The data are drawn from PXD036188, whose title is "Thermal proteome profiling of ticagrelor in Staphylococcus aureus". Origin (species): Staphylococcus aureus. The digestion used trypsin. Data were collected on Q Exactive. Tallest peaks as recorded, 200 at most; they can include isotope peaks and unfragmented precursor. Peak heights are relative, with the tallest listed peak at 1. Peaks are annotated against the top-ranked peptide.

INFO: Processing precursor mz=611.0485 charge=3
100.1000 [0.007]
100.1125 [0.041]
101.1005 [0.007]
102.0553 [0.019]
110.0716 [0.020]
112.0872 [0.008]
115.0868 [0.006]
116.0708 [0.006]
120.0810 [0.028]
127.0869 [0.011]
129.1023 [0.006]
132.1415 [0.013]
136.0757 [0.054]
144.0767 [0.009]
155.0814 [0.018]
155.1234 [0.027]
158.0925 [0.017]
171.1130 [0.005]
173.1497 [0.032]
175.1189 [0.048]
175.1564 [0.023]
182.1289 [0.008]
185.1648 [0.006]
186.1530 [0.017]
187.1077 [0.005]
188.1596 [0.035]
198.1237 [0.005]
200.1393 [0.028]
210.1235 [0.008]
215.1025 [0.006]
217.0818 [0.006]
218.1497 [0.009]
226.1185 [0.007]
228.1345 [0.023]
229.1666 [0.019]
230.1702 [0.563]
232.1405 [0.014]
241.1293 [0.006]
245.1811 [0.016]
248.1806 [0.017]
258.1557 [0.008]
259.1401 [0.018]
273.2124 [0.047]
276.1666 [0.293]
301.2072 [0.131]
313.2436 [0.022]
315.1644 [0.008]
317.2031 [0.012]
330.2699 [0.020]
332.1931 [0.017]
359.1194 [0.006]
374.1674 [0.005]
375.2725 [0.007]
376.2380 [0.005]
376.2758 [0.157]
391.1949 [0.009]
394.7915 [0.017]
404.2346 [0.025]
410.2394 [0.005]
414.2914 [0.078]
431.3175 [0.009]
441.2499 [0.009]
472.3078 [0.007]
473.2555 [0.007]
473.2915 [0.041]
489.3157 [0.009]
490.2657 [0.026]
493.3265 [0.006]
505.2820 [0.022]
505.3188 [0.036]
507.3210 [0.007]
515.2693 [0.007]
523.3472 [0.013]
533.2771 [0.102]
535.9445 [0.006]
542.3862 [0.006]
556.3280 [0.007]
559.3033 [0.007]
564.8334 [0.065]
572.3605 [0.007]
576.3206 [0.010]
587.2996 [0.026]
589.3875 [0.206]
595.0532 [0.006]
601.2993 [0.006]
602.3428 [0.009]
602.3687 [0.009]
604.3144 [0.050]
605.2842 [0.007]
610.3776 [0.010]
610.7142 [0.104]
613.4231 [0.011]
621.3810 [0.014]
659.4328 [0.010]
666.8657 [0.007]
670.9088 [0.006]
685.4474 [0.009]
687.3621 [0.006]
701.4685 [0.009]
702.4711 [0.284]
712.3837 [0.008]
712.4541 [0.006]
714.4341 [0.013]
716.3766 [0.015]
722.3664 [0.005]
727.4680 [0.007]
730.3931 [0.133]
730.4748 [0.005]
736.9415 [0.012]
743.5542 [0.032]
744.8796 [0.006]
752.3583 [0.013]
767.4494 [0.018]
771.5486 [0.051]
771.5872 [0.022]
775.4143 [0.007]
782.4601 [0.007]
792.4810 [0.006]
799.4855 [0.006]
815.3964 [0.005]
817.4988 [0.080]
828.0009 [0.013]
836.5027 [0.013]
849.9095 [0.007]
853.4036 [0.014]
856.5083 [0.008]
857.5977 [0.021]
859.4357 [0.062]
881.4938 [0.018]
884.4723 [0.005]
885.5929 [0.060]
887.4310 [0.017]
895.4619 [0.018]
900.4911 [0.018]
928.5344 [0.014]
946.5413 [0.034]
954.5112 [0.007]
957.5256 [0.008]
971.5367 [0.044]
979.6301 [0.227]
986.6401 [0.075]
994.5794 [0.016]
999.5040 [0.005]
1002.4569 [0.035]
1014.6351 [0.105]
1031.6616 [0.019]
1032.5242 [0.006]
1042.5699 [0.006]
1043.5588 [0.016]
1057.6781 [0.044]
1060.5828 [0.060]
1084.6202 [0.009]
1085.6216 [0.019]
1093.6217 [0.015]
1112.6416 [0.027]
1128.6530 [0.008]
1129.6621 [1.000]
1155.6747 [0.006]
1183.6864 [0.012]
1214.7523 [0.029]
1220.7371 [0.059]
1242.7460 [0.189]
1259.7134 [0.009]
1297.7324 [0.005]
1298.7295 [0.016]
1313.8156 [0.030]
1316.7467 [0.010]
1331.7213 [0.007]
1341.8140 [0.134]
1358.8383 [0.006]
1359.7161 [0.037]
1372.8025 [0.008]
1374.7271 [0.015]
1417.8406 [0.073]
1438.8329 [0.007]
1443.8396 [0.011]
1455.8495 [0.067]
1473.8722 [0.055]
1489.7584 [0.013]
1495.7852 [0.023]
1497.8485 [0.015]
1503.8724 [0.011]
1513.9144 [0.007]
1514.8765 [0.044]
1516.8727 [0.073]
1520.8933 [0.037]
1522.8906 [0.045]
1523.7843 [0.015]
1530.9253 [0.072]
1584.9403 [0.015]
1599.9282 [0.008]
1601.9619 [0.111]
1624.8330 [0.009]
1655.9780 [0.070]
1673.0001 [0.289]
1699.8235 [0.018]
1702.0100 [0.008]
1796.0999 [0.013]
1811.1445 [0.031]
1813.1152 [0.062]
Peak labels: 102.0553 = E immonium, 230.1702 = whole tag, 273.2124 = a1, 301.2072 = b1, 359.1194 = int(NED), 376.2758 = y1, 414.2914 = b2, 472.3078 = y2-H2O, 473.2915 = y2-NH3, 556.3280 = b6-H2O^2+, 572.3605 = y3-NH3, 589.3875 = y3, 685.4474 = y4-NH3, 702.4711 = y4, 714.4341 = int(IK[+229.1629]NE), 716.3766 = int(K[+229.1629]NED), 743.5542 = a3, 771.5486 = b3, 799.4855 = y5-H2O, 817.4988 = y5, 857.5977 = a4, 885.5929 = b4, 928.5344 = y6-H2O, 946.5413 = y6, 986.6401 = a5, 1014.6351 = b5, 1042.5699 = y7-H2O, 1043.5588 = y7-NH3, 1060.5828 = y7, 1112.6416 = b6-NH3, 1129.6621 = b6, 1214.7523 = a7, 1242.7460 = b7, 1313.8156 = a8, 1341.8140 = b8, 1417.8406 = y8, 1438.8329 = b9-NH3, 1455.8495 = b9, 1530.9253 = y9
First choice: [+229.1629]-AIK[+229.1629]NEDIVNK[+229.1629], very strong, 99%
PTMs: a TMT 6/10/11-plex tag on the N-terminus, a TMT 6/10/11-plex tag on K3 and a TMT 6/10/11-plex tag on K10
Calculated monoisotopic mass: 1830.1183 Da
Error: +2.9 ppm
Explained intensity: 50%
Bond coverage: 9 of 9
Measured neutral mass: 1830.124 Da
Order not fixed by the main ion series: none